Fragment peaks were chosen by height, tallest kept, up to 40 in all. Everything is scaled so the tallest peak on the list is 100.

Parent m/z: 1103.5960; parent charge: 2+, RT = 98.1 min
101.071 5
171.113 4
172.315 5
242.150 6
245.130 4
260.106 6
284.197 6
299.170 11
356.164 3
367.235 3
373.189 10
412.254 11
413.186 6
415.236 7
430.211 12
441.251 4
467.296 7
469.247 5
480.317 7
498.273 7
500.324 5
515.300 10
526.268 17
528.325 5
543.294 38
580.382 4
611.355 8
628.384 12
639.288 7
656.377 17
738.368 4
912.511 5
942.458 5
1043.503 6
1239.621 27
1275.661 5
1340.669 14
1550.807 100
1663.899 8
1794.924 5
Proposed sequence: LGIQMLPITPVTGFVFTDEK
Confidence: 0.99
Other candidates: none found
Theoretical neutral mass: 2205.1755 Da
Error: +0.9 ppm
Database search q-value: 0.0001
Observed mass: 2205.177 Da
Order not fixed by the main ion series: L1-G2, P7-I8, P10-V11, G13-F14, V15-K20
Peak annotations: 101.071 [immonium Q] | 171.113 [b2] | 242.150 [internal IQ] | 245.130 [internal ML] | 260.106 [internal QM] | 284.197 [b3] | 299.170 [internal GIQ] | 373.189 [internal IQM] | 412.254 [b4] | 430.211 [internal GIQM] | 515.300 [a5] | 526.268 [b5-NH3] | 543.294 [b5] | 628.384 [a6] | 656.377 [b6] | 738.368 [y6] | 942.458 [y8] | 1043.503 [y9] | 1239.621 [y11] | 1340.669 [y12] | 1550.807 [y14] | 1663.899 [y15] | 1794.924 [y16]

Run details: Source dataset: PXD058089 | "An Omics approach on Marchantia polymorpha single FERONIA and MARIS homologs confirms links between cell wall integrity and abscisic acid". The biological material was derived from Marchantia polymorpha. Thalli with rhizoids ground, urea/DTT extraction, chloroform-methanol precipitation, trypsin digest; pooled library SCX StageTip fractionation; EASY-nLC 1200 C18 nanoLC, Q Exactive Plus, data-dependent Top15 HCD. Protein cleavage by trypsin. The spectra come from Q Exactive Plus, and fragmentation was by HCD.